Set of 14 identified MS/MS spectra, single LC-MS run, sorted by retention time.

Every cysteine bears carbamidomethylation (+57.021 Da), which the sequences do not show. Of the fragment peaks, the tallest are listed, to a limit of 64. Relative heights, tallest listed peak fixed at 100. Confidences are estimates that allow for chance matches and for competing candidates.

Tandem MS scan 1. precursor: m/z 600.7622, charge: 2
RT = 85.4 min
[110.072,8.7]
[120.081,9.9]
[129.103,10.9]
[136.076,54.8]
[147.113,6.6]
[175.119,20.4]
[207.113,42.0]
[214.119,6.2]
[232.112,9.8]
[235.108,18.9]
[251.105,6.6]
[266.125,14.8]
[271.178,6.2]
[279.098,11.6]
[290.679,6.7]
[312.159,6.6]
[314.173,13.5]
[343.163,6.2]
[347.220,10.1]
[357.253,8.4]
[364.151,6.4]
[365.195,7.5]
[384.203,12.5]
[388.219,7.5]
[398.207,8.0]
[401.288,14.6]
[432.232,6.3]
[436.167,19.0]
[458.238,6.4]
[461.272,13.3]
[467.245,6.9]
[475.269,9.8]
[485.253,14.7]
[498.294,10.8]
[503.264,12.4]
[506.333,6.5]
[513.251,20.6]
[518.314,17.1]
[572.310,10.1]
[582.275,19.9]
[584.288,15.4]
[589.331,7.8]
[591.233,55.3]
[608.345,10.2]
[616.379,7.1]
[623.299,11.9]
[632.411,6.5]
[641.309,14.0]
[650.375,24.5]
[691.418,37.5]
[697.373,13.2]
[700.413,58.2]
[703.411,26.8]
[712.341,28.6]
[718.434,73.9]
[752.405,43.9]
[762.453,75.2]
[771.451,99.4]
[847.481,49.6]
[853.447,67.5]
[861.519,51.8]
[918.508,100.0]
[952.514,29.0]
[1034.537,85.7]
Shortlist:
- YAEFVHQCF, 90%
Backbone bonds with an ion: 3 of 8
Precursor neutral mass: 1199.510 Da
Matched peaks:
y4 591.23
Y immonium 136.08
a2 207.11
y3-H2O 436.17
b2 235.11
F immonium 120.08
H immonium 110.07
b3 364.15

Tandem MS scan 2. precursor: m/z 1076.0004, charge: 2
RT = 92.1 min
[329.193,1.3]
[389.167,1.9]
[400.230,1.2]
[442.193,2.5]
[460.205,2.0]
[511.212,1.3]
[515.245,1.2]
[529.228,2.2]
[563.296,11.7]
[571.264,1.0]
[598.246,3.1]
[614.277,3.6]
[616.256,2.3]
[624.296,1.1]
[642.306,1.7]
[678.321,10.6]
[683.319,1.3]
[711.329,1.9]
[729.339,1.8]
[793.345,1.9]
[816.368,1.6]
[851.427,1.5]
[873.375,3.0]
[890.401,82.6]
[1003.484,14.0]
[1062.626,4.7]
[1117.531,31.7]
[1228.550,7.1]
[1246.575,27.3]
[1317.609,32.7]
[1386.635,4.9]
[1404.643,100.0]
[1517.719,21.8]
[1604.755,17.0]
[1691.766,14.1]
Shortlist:
- SSVDASSISAENIPDDYAGPR, 99%
Backbone bonds with an ion: 15 of 20
Precursor neutral mass: 2149.986 Da
Matched peaks:
y13 1404.64
y8 890.40
y12 1317.61
y10 1117.53
y11 1246.58
y14 1517.72
y15 1604.76
y16 1691.77
y9 1003.48
y5 563.30
y6 678.32
y11-H2O 1228.55
y13-H2O 1386.64
y8-NH3 873.38
b5-H2O 442.19
b7-H2O 616.26
b6-H2O 529.23
b5 460.21
y7 793.35
b4 389.17
b8-H2O 729.34
b9-H2O 816.37
y3 329.19
y4 400.23

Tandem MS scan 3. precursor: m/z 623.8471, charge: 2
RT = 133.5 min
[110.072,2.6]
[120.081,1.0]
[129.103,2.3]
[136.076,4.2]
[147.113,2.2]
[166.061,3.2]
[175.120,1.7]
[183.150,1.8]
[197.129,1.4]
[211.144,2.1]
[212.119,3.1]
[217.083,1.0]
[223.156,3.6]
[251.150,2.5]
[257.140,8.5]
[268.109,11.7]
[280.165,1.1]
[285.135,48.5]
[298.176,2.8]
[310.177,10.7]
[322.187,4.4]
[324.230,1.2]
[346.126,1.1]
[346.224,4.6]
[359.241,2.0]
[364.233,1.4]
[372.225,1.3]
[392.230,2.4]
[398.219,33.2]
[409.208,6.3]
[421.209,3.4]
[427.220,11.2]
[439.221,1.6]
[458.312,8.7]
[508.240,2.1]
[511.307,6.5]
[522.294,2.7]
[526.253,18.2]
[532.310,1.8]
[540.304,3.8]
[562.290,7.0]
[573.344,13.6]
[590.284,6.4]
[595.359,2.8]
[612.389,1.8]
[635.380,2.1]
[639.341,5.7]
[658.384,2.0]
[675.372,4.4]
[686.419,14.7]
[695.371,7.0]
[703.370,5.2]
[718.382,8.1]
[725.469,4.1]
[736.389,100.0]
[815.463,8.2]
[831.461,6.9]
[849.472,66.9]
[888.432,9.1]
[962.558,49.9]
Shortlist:
- FHILPLSEYK, 99%
Backbone bonds with an ion: 8 of 9
Precursor neutral mass: 1245.680 Da
Matched peaks:
y6 736.39
y7 849.47
y8 962.56
b2 285.14
b3 398.22
y4 526.25
int. PLSE 427.22
y2 310.18
a2 257.14
y6-H2O 718.38
y7-H2O 831.46
b4 511.31
int. PLSEY 590.28
y5 639.34
Y immonium 136.08
int. HI-CO 223.16
y3-H2O 421.21
int. PLS 298.18
H immonium 110.07
int. HI 251.15
y1-H2O 129.10
y1 147.11
y4-H2O 508.24
int. LP 211.14
int. LP-CO 183.15
y3 439.22
int. HIL 364.23
int. ILP 324.23
int. PLS-H2O 280.17
int. SE 217.08
F immonium 120.08

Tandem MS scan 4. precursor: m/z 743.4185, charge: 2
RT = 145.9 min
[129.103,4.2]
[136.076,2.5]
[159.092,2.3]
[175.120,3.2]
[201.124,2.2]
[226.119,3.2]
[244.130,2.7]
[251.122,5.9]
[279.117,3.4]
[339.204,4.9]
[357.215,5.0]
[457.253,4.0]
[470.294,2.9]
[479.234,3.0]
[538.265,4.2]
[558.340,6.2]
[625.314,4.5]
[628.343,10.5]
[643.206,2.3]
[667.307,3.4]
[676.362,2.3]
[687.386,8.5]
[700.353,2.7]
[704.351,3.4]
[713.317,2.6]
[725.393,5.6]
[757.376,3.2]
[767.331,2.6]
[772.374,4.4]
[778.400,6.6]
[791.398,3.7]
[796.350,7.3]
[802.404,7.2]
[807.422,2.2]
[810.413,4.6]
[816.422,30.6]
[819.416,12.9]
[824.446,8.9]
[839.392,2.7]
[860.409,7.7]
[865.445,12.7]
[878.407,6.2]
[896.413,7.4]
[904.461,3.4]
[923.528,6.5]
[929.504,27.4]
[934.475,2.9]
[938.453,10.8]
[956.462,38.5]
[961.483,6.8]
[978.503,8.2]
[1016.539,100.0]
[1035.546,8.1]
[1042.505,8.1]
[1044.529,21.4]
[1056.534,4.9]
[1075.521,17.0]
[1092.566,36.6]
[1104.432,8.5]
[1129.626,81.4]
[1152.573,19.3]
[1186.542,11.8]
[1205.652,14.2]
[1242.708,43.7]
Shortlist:
- DKLLSIEEAIQAR, 99%
Backbone bonds with an ion: 8 of 12
Precursor neutral mass: 1484.822 Da
Matched peaks:
y9 1016.54
y10 1129.63
y11 1242.71
y7 816.42
y8 929.50
y6 687.39
y5 558.34
b3 357.22
b3-H2O 339.20
y1 175.12
b2-H2O 226.12
b4 470.29
b2 244.13
int. LS 201.12

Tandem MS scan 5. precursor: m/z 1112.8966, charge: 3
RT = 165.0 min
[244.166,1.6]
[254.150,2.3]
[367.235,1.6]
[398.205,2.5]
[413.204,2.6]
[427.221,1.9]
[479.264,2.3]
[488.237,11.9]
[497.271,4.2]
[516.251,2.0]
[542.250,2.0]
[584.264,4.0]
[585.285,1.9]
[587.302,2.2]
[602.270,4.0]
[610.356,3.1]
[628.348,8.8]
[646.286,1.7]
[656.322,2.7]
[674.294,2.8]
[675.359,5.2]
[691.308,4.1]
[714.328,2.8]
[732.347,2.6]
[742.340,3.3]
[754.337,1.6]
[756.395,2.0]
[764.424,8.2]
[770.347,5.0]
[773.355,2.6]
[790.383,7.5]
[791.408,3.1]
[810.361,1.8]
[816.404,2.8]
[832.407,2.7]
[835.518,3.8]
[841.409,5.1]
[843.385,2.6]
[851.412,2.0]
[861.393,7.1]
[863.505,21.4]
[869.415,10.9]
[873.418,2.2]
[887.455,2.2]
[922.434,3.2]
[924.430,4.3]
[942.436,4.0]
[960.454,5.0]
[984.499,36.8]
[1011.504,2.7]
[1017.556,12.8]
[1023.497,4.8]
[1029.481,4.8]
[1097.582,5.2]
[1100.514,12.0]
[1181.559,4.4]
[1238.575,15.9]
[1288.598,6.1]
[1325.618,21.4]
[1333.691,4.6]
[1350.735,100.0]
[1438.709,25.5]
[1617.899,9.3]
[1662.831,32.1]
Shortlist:
- ETTLASEEVSAPASVSCPAVPGVLPASAAVPDEK, 90%
Backbone bonds with an ion: 11 of 33
Precursor neutral mass: 3335.668 Da
Matched peaks:
y14 1350.74
y10 984.50
b11-H2O 1100.51
y4 488.24
y17 1617.90
b8 861.39
y11 1097.58
b9 960.45
b10-H2O 1029.48
y14-NH3 1333.69
int. PASAAV 497.27
b9-H2O 942.44
b7-H2O 714.33
y8 816.40
b7 732.35
b8-H2O 843.39
int. PASAA 398.21
int. VPG 254.15
y5 587.30
y9 887.46
b4-H2O 427.22
b6-H2O 585.29
int. PGVL 367.24

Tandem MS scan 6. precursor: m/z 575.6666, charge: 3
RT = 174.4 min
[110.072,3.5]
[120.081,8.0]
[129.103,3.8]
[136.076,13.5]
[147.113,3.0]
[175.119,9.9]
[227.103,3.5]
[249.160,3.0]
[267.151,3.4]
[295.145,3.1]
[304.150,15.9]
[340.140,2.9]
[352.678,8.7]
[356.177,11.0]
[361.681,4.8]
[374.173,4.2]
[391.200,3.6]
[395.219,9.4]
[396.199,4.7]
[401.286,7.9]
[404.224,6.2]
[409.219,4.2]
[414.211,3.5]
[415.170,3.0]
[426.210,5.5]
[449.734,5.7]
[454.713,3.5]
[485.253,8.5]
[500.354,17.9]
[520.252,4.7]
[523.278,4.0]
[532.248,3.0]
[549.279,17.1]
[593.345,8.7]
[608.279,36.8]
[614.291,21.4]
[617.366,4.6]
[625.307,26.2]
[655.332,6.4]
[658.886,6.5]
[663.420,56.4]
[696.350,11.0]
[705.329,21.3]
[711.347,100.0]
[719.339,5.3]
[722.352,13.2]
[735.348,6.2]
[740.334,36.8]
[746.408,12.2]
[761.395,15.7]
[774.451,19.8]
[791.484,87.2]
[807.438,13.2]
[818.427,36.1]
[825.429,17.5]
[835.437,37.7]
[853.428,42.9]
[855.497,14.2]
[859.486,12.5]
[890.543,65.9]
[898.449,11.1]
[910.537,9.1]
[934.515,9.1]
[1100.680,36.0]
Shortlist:
- QAGRPDPIVQYVLLR, 99%
Backbone bonds with an ion: 8 of 14
Precursor neutral mass: 1723.978 Da
Matched peaks:
y6 791.48
y7 890.54
y5 663.42
b8 835.44
b6-NH3 608.28
b8-NH3 818.43
y9 1100.68
b6 625.31
b7-NH3 705.33
y6-NH3 774.45
y4 500.35
b6-H2O(2+) 304.15
Y immonium 136.08
b7 722.35
y1 175.12
b4-H2O 395.22
b9 934.52
b7-H2O(2+) 352.68
y3 401.29
int. GRPD 426.21
b7(2+) 361.68
b4-NH3 396.20
b8-H2O(2+) 409.22
b10-NH3(2+) 523.28

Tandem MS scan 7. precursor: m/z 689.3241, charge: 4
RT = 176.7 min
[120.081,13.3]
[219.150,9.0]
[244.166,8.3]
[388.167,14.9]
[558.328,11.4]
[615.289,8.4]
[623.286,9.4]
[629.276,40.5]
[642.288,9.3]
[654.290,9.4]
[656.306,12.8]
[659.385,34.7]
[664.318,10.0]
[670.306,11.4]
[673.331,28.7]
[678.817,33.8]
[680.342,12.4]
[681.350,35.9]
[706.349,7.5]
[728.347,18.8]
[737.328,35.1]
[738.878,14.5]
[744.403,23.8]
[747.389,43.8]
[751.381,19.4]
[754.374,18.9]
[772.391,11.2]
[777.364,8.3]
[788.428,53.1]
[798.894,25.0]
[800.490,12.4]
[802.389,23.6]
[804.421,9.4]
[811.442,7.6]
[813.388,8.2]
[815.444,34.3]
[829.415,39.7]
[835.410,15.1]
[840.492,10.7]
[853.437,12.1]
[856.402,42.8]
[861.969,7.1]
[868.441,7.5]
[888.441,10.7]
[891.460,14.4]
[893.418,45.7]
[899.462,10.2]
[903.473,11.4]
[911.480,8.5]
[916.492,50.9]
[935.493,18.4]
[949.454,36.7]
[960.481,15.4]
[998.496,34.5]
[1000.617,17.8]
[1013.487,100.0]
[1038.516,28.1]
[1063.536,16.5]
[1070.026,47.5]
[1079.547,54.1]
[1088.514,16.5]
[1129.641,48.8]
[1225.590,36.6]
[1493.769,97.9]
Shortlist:
- DVKDHSNENFAVVFGAMGVNM[+15.9949]ETAR, 90%
Backbone bonds with an ion: 6 of 24
Precursor neutral mass: 2753.267 Da
Matched peaks:
y8 893.42
b11(2+) 629.28
y8-CH4SO 829.42
y6 737.33
b12(2+) 678.82
b19(3+) 673.33
b13(2+) 728.35
y11-CH4SO 1088.51
F immonium 120.08
b12-NH3(2+) 670.31
y5 623.29

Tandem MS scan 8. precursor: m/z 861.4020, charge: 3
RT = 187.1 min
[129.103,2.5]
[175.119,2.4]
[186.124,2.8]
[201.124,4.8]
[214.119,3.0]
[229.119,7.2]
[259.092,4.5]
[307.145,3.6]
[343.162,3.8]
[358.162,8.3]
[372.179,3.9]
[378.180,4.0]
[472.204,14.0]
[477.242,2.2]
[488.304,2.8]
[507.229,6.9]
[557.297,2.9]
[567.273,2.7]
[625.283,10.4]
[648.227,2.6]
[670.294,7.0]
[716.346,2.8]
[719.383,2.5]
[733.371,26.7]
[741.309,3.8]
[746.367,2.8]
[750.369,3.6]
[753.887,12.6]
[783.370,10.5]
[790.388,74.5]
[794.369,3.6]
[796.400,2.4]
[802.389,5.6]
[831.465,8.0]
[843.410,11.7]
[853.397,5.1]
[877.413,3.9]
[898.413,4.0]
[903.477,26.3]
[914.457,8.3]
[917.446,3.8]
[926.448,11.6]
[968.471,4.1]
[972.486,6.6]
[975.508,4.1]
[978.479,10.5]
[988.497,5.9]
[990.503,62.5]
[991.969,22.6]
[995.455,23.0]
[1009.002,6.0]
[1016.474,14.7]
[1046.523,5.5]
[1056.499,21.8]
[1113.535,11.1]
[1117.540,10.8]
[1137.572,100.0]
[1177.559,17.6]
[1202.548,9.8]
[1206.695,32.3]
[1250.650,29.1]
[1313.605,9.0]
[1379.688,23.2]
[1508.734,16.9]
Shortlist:
- VEELEMTEDIRLEPDLYEACK, 90%
Backbone bonds with an ion: 13 of 20
Precursor neutral mass: 2581.184 Da
Matched peaks:
y8 995.46
y16(2+) 991.97
y17(2+) 1056.50
y19(2+) 1177.56
y12(2+) 753.89
y15(2+) 926.45
y6 783.37
b3 358.16
b2 229.12
y5 670.29
y4 507.23
y13-H2O(2+) 802.39
a2 201.12
y7 898.41
y3 378.18
int. EEL 372.18
y15-H2O(2+) 917.45
b13(2+) 794.37
y2 307.15
y1-H2O 129.10

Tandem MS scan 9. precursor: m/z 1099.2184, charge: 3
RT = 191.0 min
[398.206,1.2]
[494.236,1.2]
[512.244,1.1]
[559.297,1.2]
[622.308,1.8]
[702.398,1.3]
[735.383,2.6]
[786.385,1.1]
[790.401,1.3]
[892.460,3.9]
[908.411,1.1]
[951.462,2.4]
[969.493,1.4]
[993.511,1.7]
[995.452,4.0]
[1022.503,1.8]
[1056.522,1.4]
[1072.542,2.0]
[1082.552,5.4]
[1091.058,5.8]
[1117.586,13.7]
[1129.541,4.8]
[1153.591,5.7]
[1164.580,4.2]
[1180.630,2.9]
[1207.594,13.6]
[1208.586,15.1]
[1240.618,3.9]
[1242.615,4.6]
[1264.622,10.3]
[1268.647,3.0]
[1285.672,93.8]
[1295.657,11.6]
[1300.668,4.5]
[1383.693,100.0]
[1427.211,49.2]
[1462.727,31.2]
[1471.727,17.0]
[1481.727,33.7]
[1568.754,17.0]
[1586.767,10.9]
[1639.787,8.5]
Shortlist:
- ATAQASPAALSALTSRPDDADPAPQGPFFTAPR, 90%
Backbone bonds with an ion: 10 of 32
Precursor neutral mass: 3294.633 Da
Matched peaks:
y27(2+) 1383.69
y12 1285.67
y28(2+) 1427.21
y29(2+) 1462.73
y15-H2O 1568.75
y14 1471.73
y10 1117.59
y23(2+) 1207.59
y15 1586.77
b24-H2O(2+) 1129.54
y8 892.46
y12-NH3 1268.65
b11 969.49
y10(2+) 559.30
b6-H2O 512.24

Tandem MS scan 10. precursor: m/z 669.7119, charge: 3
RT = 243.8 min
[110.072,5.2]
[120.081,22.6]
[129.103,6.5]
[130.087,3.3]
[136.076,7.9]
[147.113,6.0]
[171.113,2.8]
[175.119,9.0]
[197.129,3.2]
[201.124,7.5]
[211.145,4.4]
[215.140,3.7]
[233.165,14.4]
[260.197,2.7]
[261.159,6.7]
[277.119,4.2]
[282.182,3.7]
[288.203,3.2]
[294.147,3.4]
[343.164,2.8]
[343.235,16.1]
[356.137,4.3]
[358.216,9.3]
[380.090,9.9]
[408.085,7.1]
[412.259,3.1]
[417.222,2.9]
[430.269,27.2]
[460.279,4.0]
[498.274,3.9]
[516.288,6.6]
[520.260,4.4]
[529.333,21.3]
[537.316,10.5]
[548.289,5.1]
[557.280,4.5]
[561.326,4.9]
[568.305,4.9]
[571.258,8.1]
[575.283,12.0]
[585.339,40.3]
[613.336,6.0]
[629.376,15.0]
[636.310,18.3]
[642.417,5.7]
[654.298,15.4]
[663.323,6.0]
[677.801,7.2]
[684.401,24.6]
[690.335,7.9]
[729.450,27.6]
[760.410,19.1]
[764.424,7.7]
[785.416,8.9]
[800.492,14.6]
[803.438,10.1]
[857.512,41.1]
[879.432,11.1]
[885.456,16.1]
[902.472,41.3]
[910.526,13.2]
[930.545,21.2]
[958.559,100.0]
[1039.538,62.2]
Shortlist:
- FISSSAPLFVTGASLVSPVK, 99%
Backbone bonds with an ion: 13 of 19
Precursor neutral mass: 2006.114 Da
Matched peaks:
y10 958.56
y9 857.51
y7 729.45
y4 430.27
F immonium 120.08
y5 529.33
y19(2+) 930.55
y3 343.24
y8 800.49
a2 233.17
b6-H2O 575.28
b8 803.44
int. PLF 358.22
b8-H2O 785.42
b7 690.34
int. IS 201.12
b2 261.16
y1-H2O 129.10
y1 147.11
y6 642.42
int. PL 211.15
int. APL 282.18
y1-NH3 130.09
int. PV 197.13
y4-H2O 412.26
int. SSAP 343.16

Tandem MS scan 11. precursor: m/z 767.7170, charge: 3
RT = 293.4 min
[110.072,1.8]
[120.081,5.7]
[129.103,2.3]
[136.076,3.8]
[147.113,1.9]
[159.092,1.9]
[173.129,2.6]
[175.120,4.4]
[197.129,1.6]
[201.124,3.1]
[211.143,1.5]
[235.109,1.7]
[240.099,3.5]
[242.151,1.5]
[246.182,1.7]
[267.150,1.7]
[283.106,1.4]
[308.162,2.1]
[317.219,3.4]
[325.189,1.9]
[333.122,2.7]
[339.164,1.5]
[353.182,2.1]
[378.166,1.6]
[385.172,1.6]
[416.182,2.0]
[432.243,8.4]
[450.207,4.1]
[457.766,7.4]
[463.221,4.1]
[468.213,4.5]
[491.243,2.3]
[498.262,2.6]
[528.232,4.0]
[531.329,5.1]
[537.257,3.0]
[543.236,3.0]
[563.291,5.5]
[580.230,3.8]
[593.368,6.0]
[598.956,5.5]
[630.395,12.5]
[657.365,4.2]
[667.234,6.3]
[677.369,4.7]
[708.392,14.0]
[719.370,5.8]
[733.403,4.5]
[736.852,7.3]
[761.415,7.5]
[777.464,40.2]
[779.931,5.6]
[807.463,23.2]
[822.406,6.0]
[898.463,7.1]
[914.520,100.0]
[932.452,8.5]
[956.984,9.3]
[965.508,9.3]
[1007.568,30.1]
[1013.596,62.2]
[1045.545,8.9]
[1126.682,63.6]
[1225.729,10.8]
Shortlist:
- WSYDDVNVSDLSLVDYIAVK, 90%
Backbone bonds with an ion: 8 of 19
Precursor neutral mass: 2300.129 Da
Matched peaks:
y9 1007.57
y7 807.46
y6 708.39
b5 667.23
y5 593.37
Y immonium 136.08
y3 317.22
y1-H2O 129.10
y1 147.11
W immonium 159.09
y2 246.18

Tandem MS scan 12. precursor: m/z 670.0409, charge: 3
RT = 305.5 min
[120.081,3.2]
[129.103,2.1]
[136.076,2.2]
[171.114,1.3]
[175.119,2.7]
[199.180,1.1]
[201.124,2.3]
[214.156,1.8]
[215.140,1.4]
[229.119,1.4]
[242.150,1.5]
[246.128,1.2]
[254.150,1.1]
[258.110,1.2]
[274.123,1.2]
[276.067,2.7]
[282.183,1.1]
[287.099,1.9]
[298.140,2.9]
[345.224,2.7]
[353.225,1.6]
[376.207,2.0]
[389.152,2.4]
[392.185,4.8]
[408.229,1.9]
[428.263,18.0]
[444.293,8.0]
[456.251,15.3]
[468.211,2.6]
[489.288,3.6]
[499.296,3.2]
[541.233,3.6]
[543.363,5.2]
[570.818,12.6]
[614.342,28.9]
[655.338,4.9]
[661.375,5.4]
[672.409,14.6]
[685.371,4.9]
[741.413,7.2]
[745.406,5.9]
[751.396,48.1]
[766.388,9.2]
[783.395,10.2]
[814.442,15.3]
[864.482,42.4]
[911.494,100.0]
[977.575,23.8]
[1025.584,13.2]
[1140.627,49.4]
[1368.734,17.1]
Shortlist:
- LGVEQLDLYLIHWPGVR, 99%
Backbone bonds with an ion: 10 of 16
Precursor neutral mass: 2007.101 Da
Matched peaks:
y9 1140.63
y6 751.40
y7 864.48
y5 614.34
y8 977.58
y4 428.26
y11 1368.73
y9(2+) 570.82
y12(2+) 741.41
y8(2+) 489.29
y1 175.12
int. VE-CO 201.12
Y immonium 136.08
y6(2+) 376.21
int. QL-CO 214.16
int. QL 242.15
int. VE 229.12
b2 171.11
int. EQ 258.11
int. PGV 254.15

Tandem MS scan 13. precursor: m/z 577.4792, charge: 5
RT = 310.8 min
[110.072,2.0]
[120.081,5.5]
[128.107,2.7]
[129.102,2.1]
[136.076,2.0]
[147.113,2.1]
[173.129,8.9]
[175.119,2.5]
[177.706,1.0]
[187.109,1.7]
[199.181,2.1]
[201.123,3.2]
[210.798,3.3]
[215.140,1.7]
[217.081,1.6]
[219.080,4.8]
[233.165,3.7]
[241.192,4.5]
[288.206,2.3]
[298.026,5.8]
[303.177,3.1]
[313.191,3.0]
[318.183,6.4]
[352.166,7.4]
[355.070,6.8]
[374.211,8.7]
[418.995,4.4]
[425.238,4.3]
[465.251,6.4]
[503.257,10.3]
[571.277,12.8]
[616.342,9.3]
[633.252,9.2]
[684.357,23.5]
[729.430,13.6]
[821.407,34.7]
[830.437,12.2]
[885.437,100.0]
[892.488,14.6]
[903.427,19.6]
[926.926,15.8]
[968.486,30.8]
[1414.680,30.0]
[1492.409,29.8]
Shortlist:
- DMTDLGVVSLEM[+15.9949]ETHQIFHLMHQR, 90%
Backbone bonds with an ion: 8 of 23
Precursor neutral mass: 2882.360 Da
Matched peaks:
y6 821.41
y7 968.49
y5 684.36
y14(2+) 926.93
y4 571.28
b6 633.25
F immonium 120.08
a2 219.08
y2 303.18
y1 175.12
H immonium 110.07

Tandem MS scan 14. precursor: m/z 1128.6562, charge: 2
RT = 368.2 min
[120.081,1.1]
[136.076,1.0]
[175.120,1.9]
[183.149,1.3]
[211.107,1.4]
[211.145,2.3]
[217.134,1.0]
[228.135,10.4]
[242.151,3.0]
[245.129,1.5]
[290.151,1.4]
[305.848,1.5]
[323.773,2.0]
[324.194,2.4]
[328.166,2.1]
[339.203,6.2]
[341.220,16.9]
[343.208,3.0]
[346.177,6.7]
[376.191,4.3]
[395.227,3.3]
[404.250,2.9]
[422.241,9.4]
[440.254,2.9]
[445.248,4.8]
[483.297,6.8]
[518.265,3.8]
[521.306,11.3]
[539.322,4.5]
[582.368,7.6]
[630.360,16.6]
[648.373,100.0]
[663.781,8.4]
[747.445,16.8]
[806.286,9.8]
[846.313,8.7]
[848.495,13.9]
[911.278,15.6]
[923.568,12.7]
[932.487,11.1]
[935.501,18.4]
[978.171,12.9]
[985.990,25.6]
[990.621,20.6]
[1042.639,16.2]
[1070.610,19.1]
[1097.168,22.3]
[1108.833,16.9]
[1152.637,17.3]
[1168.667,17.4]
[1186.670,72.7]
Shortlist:
- VQLVAAFLDLPLQTVPFTVGK, 90%
Backbone bonds with an ion: 8 of 20
Precursor neutral mass: 2255.298 Da
Matched peaks:
y6 648.37
y11 1186.67
b10 1070.61
y11-H2O 1168.67
b3 341.22
y7 747.45
y6-H2O 630.36
a10 1042.64
y8 848.50
b2 228.14
b6 582.37
int. PFT 346.18
int. PLQ 339.20
int. TVPF 445.25
int. PLQTV 539.32
int. FLD 376.19
int. QL 242.15
int. PLQT 440.25
y4 404.25
b3-NH3 324.19
int. LP 211.15
int. PFT-H2O 328.17
int. PF 245.13
int. AAF 290.15
b2-NH3 211.11
int. LP-CO 183.15
F immonium 120.08
int. PF-CO 217.13

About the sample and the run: Species listed for the study: Homo sapiens and Toxoplasma gondii RH. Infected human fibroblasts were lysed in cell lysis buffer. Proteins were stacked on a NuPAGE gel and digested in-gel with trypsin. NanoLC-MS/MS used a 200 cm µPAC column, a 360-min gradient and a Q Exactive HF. Sample details: strain: RH AP2XII-1 mAID / AP2XI-2 mAID; material: infected human foreskin fibroblast cells; genotype: AP2XII-1 and AP2XI-2 conditional double knockdown (auxin-inducible degron); treatment: indole-3-acetic acid (AP2 depletion); time: 48 h; medium: DMEM with 10% fetal bovine serum. Digestion protease: trypsin. Analysis was carried out on Q Exactive HF.